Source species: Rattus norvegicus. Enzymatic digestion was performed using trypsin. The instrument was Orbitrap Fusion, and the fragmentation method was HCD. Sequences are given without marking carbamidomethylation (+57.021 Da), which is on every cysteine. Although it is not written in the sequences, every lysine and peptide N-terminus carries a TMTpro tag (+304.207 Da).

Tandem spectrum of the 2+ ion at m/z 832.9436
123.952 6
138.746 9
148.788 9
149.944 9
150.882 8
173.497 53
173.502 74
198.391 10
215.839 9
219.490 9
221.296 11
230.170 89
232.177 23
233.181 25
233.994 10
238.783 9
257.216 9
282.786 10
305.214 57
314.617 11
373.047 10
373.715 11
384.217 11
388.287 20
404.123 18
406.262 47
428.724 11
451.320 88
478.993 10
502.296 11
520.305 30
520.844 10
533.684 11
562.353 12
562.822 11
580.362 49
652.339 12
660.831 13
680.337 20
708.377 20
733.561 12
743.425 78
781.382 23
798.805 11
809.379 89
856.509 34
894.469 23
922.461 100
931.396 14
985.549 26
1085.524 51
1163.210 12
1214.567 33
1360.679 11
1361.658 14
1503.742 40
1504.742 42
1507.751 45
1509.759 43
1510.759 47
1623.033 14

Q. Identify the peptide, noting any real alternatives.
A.
#1 TNCELYEK	0.99

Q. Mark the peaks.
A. 305.214 tag ion, 404.123 int NCE, 406.262 b_1, 451.320 y_1, 502.296 b_2-H2O, 520.305 b_2, 562.353 y_2-H2O, 580.362 y_2, 652.339 a_3, 680.337 b_3, 743.425 y_3, 781.382 a_4, 809.379 b_4, 856.509 y_4, 894.469 a_5, 922.461 b_5, 985.549 y_5, 1085.524 b_6, 1214.567 b_7

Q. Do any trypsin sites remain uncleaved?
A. No.

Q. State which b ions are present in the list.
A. b1, b2, b3, b4, b5, b6 and b7.